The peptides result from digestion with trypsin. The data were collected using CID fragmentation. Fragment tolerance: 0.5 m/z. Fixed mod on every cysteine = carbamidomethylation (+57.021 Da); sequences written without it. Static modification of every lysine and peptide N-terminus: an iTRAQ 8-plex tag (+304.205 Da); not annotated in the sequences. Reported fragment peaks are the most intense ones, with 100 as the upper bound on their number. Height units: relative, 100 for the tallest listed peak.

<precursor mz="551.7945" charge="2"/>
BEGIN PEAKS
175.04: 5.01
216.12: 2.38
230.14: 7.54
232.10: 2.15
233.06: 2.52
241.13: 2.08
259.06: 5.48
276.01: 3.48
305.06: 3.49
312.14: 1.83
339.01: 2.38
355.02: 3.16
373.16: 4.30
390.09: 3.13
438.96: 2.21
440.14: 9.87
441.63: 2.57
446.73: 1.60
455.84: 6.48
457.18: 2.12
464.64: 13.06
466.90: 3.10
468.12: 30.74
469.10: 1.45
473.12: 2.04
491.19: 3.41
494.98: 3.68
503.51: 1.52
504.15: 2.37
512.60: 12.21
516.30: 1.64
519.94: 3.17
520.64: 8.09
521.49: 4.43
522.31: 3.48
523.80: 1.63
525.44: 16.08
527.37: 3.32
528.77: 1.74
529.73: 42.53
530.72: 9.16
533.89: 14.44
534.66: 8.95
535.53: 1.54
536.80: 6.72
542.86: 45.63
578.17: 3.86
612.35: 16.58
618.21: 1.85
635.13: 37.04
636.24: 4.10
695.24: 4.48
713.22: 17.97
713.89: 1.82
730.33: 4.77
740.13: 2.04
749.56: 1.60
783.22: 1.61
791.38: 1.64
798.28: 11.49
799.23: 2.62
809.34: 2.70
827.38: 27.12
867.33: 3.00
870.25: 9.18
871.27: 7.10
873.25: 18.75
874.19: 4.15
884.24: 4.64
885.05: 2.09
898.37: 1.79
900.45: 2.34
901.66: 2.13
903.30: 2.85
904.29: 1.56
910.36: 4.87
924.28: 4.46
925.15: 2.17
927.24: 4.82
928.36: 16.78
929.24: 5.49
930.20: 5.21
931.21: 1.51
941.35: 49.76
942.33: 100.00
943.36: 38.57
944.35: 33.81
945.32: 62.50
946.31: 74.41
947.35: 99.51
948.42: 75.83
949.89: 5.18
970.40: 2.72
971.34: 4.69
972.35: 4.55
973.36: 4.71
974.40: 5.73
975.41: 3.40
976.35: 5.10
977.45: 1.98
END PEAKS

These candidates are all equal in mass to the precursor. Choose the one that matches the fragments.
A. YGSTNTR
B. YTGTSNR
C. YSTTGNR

Choice A (YGSTNTR). Matching b and y ions: 12 for A, 5 for B and 4 for C.

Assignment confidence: 99%
Matched peaks:
y1	175.04
y2-NH3	259.06
y2	276.01
y3-NH3	373.16
y3	390.09
a1	440.14
b1	468.12
b1 13C	469.10
y4-H2O	473.12
y4	491.19
b2	525.44
p-H2O++	542.86
y5	578.17
b3	612.35
y6	635.13
y6 13C	636.24
b4-H2O	695.24
b4	713.22
b5-H2O	809.34
b5	827.38
b6-H2O	910.36
b6	928.36
b6 13C	929.24